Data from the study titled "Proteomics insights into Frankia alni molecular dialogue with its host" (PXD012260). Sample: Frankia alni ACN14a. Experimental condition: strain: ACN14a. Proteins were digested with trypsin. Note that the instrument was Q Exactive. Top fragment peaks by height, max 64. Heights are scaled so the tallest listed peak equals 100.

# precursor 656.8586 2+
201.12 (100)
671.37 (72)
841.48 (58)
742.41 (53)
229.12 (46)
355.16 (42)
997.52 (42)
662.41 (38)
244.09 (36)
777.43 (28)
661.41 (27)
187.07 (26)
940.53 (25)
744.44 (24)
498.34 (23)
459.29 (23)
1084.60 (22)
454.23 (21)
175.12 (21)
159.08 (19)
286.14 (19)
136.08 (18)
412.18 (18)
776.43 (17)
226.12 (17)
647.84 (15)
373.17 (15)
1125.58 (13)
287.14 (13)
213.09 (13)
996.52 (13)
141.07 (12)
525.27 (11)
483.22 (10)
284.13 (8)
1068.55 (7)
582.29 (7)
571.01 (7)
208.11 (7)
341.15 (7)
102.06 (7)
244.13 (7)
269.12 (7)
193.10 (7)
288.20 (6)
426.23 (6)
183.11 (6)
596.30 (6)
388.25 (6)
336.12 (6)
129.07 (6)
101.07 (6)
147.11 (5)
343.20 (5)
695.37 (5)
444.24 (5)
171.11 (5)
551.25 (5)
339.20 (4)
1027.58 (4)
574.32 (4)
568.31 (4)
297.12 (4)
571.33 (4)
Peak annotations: 147.11 y(1) +K; 388.25 y(3) +QI; 459.29 y(4) +A; 574.32 y(5) +D; 671.37 y(6) +P; 742.41 y(7) +A; 841.48 y(8) +V; 1027.58 y(10) +SV; 1084.60 y(11) +G; 229.12 b(2) +DI; 286.14 b(3) +G; 373.17 b(4) +S; 355.16 b(4)-H2O; 454.23 b(5)-H2O; 201.12 a(2); 171.11 internal IG; 213.09 internal PD; 226.12 internal GSV-H2O; 244.13 internal GSV; 284.13 internal APD; 343.20 internal GSVV; 412.18 internal PDAQ; 525.27 internal PDAQI; 101.07 Q immonium
Match: DIGSVVAPDAQIK
Confidence in the match: 99%
Modifications: none | Molecular formula: C57H97N15O20 | Precursor mass error: -0.6 ppm | Share of listed intensity explained: 52% | Cleavages seen: 10 of 12 | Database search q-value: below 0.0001 | Protein: Cytidylate kinase (cmk, Q0RNI6) | Location: 154-166 | Taxon: Frankia alni | Precursor neutral mass: 1311.703 Da | Residues the ladder does not order: D1-I2, Q11-I12
Probable co-eluting peptide: GEGAGYDYPILR (2+), giving 175.12 y(1); 187.07 b(2); 244.09 b(3); 288.20 y(2); 498.34 y(4); 661.41 y(5); 776.43 y(6); 996.52 y(8)